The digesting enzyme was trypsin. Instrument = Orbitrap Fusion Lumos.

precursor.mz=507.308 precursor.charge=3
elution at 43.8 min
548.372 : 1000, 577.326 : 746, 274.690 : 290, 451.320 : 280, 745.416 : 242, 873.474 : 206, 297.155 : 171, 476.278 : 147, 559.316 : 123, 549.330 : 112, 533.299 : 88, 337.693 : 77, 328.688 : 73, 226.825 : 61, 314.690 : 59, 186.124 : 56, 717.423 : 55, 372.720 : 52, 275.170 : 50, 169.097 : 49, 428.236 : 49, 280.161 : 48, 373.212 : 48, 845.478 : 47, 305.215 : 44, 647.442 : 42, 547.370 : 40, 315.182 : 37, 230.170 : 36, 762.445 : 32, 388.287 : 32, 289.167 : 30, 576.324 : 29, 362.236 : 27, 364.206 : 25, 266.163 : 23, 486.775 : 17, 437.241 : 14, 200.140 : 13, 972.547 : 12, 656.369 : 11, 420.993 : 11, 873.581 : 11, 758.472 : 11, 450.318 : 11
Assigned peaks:
m/z 169.097: internal PA
m/z 274.690: y2(2+)
m/z 297.155: internal PAQ
m/z 305.215: intact tag
m/z 362.236: b1
m/z 451.320: y1
m/z 476.278: b2
m/z 548.372: y2
m/z 549.330: a3
m/z 559.316: b3-H2O
m/z 577.326: b3
m/z 647.442: y3
m/z 656.369: b4-H2O
m/z 717.423: a5
m/z 745.416: b5
m/z 758.472: y4-NH3
m/z 845.478: a6
m/z 873.474: b6
m/z 972.547: b7
Rank 1: (+304.21)-GNTPAQVPK(+304.21)
How sure: very high
Monoisotopic mass: 1518.9015 Da; Observed mass: 1518.902 Da; Residues the ladder does not order: P4-A5